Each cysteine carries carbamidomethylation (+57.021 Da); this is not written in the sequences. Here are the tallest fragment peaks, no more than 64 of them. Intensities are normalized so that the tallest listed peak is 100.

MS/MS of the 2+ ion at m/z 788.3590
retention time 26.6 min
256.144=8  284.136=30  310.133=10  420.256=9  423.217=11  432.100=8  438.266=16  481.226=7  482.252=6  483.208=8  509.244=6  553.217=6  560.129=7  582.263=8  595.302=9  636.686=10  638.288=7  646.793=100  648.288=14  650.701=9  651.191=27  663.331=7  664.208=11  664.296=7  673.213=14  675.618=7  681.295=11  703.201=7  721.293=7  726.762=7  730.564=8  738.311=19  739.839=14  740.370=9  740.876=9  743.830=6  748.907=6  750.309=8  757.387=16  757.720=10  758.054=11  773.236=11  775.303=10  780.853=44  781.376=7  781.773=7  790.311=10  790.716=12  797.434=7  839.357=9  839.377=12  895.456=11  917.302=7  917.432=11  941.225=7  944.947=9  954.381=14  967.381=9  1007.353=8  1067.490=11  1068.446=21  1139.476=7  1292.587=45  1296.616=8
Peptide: PWPQLDTGSSESSGK [0.85]
Mods: none
Molecular formula: C67H102N18O26
Theoretical neutral mass: 1574.7213 Da
Bonds covered: 7 of 14
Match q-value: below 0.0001
Neutral mass: 1574.703 Da
Order not fixed by the main ion series: P3-Q4, S9-K15
What each peak is:
m/z 256.14: a2
m/z 284.14: b2
m/z 509.24: b4
m/z 638.29: y13-NH3 2+
m/z 646.79: y13 2+
m/z 681.30: y7
m/z 721.29: y8-NH3
m/z 738.31: y8
m/z 739.84: y14 2+
m/z 839.38: y9
m/z 954.38: y10
m/z 1067.49: y11
m/z 1292.59: y13

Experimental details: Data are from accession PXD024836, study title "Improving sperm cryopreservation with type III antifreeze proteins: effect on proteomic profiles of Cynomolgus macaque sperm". The sample: organism: Macaca fascicularis; material: sperm. The digest was prepared with trypsin. These spectra were measured on timsTOF Pro.